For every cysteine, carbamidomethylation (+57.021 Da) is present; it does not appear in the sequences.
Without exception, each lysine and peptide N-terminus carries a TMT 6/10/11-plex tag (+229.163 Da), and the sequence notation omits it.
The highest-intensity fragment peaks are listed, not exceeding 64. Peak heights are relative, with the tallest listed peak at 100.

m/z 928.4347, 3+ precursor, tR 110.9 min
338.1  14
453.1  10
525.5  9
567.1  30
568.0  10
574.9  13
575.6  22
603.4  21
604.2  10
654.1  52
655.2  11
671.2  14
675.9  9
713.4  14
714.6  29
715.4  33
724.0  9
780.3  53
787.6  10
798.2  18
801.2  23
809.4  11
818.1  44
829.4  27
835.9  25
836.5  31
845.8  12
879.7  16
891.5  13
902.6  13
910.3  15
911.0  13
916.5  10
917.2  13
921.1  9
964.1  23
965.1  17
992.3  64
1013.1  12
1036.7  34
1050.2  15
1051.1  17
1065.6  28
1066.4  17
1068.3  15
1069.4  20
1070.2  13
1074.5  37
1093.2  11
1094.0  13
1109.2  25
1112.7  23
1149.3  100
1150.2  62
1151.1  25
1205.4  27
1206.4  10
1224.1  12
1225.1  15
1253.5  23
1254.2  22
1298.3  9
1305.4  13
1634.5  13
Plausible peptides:
* CPTDFAEVPSILMEYFSNDYR - 99%
Modifications: only the fixed ones; Chemical formula: C122[13C]4H184N27[15N]O39S2; Monoisotopic mass: 2782.2821 Da; Share of listed intensity explained: 37%; Bond coverage: 11 of 20; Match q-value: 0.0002; Neutral mass: 2782.282 Da; Order not shown by the fragments: C1-E7, P9-I11, Y20-R21
Identified fragments:
1149.3: y19++ or b8
992.3: b15++
780.3: b12++
654.1: y5
818.1: y13++
567.1: y4
1065.6: b16++
801.2: y6
1050.2: b7
910.3: b14++
338.1: y2
1634.5: y13
845.8: b13++
1093.2: y8
655.2: y5 iso1
568.0: y4 iso1
453.1: y3
724.0: b11++

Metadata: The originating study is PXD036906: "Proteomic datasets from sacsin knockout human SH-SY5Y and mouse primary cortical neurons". Sample: Mus musculus. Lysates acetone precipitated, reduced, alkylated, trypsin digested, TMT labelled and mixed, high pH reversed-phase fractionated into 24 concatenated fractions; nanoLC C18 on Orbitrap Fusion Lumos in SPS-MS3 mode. The digestion used trypsin. Fragmentation type: CID. Expect fragment mass errors of up to 0.5 m/z.